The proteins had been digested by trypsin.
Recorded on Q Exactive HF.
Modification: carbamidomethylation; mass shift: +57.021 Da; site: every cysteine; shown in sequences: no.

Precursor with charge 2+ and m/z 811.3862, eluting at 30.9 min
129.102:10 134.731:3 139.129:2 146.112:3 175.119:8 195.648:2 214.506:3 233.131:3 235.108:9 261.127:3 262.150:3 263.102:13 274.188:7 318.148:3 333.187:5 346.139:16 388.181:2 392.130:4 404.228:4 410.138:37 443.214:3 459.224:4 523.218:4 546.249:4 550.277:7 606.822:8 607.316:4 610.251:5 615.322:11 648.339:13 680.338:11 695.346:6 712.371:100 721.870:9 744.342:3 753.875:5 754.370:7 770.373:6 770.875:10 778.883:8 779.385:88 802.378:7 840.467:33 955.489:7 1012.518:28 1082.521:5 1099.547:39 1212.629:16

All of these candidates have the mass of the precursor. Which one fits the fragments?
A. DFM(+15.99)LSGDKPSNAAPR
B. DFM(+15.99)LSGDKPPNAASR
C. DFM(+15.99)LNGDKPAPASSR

B fits best. Per candidate, the matched b and y ions number 16 for A, 19 for B and 11 for C.

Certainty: 99%
Ions assigned:
mz,ion
175.12,y1
233.13,internal-M(+15.99)L-CO
235.11,a2
261.13,internal-M(+15.99)L
262.15,y2
263.10,b2
333.19,y3
346.14,b3-CH4SO
388.18,internal-SGDK
392.13,b3-H2O
404.23,y4
410.14,b3
459.22,b4-CH4SO
523.22,b4
550.28,y11²⁺
606.82,y12²⁺
610.25,b5
615.32,y6
648.34,y13-CH4SO²⁺
680.34,y13²⁺
695.35,y7-NH3
712.37,y7
721.87,y14-CH4SO²⁺
753.88,y14²⁺
754.37,y14²⁺ isotope
779.39,precursor-CH4SO²⁺
802.38,precursor-H2O²⁺
840.47,y8
955.49,y9
1012.52,y10
1082.52,y11-NH3
1099.55,y11
1212.63,y12